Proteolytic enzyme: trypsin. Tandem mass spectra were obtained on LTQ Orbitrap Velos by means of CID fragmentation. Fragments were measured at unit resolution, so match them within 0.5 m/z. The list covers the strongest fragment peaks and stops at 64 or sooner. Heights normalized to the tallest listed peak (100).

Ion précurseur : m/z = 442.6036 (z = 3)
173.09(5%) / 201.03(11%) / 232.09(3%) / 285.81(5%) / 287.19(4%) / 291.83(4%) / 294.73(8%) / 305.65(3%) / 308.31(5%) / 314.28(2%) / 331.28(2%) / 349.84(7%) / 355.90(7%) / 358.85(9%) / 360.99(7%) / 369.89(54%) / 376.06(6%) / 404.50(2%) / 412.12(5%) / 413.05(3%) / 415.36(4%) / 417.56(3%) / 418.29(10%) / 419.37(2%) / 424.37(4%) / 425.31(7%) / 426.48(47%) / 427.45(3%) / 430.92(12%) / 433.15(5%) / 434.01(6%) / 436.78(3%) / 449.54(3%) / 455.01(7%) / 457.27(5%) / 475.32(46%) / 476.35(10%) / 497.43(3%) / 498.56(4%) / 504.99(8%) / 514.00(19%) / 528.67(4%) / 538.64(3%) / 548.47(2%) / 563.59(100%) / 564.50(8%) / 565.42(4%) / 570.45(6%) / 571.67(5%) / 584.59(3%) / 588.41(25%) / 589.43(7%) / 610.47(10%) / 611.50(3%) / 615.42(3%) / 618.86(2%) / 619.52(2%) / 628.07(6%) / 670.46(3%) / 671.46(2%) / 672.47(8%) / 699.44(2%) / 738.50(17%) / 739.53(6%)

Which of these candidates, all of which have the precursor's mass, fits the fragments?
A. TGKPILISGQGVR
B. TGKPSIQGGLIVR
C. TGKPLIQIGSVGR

Candidate C, TGKPLIQIGSVGR.

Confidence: 90%
Identified fragments:
232.09  y2
287.19  b3
294.73  y6++
331.28  y3
358.85  y7++
369.89  b7++
418.29  y4
419.37  y4 isotope
426.48  b8++
457.27  y5-H2O
475.32  y5
476.35  y5 isotope
497.43  b5
588.41  y6
589.43  y6 isotope
610.47  b6
611.50  b6 isotope
738.50  b7
739.53  b7 isotope